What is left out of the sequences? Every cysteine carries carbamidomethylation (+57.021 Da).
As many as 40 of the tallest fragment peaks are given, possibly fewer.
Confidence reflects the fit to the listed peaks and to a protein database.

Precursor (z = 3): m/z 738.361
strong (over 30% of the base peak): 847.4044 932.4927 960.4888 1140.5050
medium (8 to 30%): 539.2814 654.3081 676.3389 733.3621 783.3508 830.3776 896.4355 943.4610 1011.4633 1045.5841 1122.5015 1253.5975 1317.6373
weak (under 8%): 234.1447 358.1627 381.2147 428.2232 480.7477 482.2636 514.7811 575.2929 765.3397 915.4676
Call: [+43.0058]-RLDFTGNLIEDIEDGTFSK
Assignment confidence: good
Modified residues: carbamylation on the N-terminus | Matched intensity: 97% | Bonds covered: 15 of 18 | Protein: Mimecan (OGN, P20774) | Organism: Homo sapiens | Neutral mass: 2212.061 Da | Order not fixed by the main ion series: R1-D3, S18-K19
Identified fragments: y2 at 234.1447, y3 at 381.2147, y4 at 482.2636, y5 at 539.2814, y6 at 654.3081, y7 at 783.3508, y8 at 896.4355, y9 at 1011.4633, y10 at 1140.5050, y11 at 1253.5975, b3 at 428.2232, b4 at 575.2929, b5 at 676.3389, b6 at 733.3621, b7 at 847.4044, b8 at 960.4888, b8++ at 480.7477, b11 at 1317.6373, y7-H2O at 765.3397, y10-H2O at 1122.5015, b7-NH3 at 830.3776, b8-NH3 at 943.4610, a8 at 932.4927, int. IED at 358.1627

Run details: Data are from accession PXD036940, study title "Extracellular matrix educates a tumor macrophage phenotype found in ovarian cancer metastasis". This sample is of Homo sapiens origin. Conditions of this sample: clinical group: ovarian cancer metastasis; extract: ECM enrichment, urea solubilization, trypsin digest. The enzyme used for digestion was trypsin. For these measurements the instrument was Q Exactive.